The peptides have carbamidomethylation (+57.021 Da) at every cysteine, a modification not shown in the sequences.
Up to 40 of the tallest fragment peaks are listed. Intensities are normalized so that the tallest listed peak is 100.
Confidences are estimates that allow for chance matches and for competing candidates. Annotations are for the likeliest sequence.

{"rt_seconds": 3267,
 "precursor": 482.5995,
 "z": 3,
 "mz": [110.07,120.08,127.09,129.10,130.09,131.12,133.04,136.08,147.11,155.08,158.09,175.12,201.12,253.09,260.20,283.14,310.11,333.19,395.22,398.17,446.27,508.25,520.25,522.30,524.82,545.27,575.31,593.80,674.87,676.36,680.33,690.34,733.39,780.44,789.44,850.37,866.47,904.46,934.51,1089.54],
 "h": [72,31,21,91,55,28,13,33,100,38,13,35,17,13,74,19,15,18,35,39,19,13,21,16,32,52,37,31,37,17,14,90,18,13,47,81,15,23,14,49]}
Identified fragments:
y1+ +K: 147.11
y2+ +I: 260.20
y9++: 524.82
y12++ +GQD: 674.87
b2+ +PG: 155.08
b3+ +Q: 283.14
b4+ +D: 398.17
b9+: 934.51
b11++ +HD: 593.80
y1-H2O+: 129.10
y1-NH3+: 130.09
y6-NH3++: 333.19
a2+: 127.09
int(GHD): 310.11
int(PIGHD): 520.25
immonium H: 110.07
Peptide call: PGQDIRPIGHDIK
Probability: 99%
Mods: none
Formula: C63H104N20O19
Error: -1.4 ppm
Matched intensity: 48%
Bond coverage: 7 of 12
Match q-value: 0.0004
Observed mass: 1444.777 Da
Order not shown by the fragments: I5-G9, H10-D11

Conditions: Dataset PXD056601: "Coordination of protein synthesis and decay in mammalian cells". The sample is from Mus musculus. Digestion: trypsin. Acquired on Orbitrap Exploris 480 with HCD.